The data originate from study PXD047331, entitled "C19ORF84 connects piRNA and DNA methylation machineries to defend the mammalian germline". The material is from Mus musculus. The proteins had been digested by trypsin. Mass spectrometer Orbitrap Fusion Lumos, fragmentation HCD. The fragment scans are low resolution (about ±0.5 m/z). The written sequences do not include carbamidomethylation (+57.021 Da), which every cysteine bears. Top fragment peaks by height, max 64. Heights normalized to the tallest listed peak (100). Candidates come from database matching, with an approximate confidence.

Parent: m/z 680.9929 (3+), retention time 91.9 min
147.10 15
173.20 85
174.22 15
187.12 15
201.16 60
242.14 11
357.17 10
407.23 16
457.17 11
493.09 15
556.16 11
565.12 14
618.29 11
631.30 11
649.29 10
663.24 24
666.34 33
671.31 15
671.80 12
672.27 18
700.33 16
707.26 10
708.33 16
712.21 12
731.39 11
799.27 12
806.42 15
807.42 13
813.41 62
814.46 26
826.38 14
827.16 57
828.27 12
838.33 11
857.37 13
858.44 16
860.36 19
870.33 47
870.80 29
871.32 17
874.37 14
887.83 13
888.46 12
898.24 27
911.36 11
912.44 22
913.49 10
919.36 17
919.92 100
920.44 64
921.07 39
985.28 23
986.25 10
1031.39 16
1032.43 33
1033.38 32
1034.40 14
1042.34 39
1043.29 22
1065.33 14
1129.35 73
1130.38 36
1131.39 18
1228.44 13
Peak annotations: 1129.35 y10; 813.41 b7; 827.16 y6; 1042.34 y9; 1130.38 y10 isotope; 666.34 b6; 898.24 y7; 814.46 b7 isotope; 985.28 y8; 912.44 b8; 1043.29 y9 isotope; 407.23 b7 2+; 147.10 y1; 493.09 y8 2+; 565.12 y10 2+ or y4-H2O; 874.37 b16-H2O 2+; 1228.44 y11; 712.21 y5; 828.27 y6 isotope; 556.16 y10-H2O 2+; 242.14 b2; 649.29 b6-NH3; 913.49 b8 isotope; 357.17 b3; 986.25 y8 isotope
Match: IKDPVLFVSGSADEM(+15.99)CEK
How sure: 99%
PTMs: oxidation on M15
Precursor error: +1.2 ppm
Cleavages seen: 11 of 17
Precursor neutral mass: 2039.957 Da
Order not shown by the fragments: I1-K2, P4-L6, E14-E17